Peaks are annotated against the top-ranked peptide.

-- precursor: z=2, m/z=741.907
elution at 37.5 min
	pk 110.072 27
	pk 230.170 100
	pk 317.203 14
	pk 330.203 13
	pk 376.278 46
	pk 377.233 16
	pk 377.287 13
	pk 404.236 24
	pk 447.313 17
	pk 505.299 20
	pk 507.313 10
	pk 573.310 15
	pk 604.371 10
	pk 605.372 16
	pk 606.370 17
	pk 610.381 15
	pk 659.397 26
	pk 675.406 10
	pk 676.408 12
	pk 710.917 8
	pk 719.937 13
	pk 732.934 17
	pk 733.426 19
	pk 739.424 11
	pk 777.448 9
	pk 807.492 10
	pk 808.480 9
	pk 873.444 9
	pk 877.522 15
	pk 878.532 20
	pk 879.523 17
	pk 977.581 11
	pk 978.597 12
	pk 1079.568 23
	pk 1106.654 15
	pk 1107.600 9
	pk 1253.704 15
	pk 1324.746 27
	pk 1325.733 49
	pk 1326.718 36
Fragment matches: 376.278 (y1), 610.381 (y3), 739.424 (y4), 1079.568 (y7), 317.203 (b1), 404.236 (b2), 873.444 (b6), 230.170 (tag ion)
Leading candidate: [TMT6plex]-SSPGWESFK[TMT6plex] [high, 99%]
Chemical formula: C63[13C]8H105N13[15N]2O19
Calculated monoisotopic mass: 1481.7920 Da
Matched intensity: 31%
Bonds covered: 5 of 8
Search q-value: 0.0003
Protein's organism: Rattus norvegicus
Looks chimeric with: [TMT6plex]-FQVATVTEK[TMT6plex] (2+), giving 505.299 (b2), 604.371 (b3), 606.370 (y3), 675.406 (b4), 877.522 (y6)

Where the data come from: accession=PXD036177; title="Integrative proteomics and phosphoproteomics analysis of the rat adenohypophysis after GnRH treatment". The sample was prepared from Rattus norvegicus. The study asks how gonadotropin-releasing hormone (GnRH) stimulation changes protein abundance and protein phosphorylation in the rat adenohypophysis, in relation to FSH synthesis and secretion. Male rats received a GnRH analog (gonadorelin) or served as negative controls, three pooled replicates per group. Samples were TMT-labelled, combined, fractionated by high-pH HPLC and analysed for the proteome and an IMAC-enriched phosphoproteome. The digestion used trypsin. Data were collected with HCD fragmentation on Q Exactive HF.